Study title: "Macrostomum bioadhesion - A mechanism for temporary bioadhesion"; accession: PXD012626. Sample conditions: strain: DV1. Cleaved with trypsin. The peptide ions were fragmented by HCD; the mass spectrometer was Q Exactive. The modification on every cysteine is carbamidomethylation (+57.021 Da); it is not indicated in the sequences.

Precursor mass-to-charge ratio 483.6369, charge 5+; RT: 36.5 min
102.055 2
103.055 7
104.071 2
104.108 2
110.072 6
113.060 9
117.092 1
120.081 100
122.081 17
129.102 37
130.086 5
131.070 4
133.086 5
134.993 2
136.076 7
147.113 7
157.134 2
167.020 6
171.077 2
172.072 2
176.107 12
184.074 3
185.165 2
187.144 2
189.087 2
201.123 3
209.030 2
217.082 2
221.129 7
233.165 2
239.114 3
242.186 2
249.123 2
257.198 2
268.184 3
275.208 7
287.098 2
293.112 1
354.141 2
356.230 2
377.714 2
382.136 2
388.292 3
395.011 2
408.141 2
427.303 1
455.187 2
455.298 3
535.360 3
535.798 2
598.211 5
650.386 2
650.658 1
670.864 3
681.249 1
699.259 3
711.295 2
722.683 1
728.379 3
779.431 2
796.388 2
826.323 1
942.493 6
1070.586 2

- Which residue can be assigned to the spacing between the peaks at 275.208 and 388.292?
  The interval measures 113.084 and matches leucine or isoleucine (L/I), residue mass 113.084.

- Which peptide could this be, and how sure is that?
  FTDTHEDLDGNVKYEDFIKK
Certainty: 99%

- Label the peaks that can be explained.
  147.113 = y1, 275.208 = y2, 388.292 = y3, 535.360 = y4, 268.184 = y4²⁺, 650.386 = y5, 779.431 = y6, 942.493 = y7, 1070.586 = y8, 535.798 = y8²⁺, 670.864 = y11²⁺, 728.379 = y12²⁺, 650.658 = y16³⁺, 722.683 = y18³⁺, 249.123 = b2, 129.102 = y1-H2O, 130.086 = y1-NH3, 257.198 = y2-H2O, 221.129 = a2, 172.072 = int(GN), 189.087 = int(TD-CO), 217.082 = int(TD), 239.114 = int(TH), 242.186 = int(IK), 287.098 = int(DGN), 293.112 = int(YE), 354.141 = int(DTH), 382.136 = int(HED), 408.141 = int(YED), 455.187 = int(TDTH), 102.055 = Imm-E, 110.072 = Imm-H, 120.081 = Imm-F, 136.076 = Imm-Y

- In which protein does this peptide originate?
  EF-hand domain-containing protein (BOX15_Mlig029894g3, A0A267GMP6), residues 178 to 197; number of other genes with the same peptide: 3.

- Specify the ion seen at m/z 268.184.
  The m/z 268.184 peak is y4²⁺, meaning the last 4 residues (FIKK), charge 2+.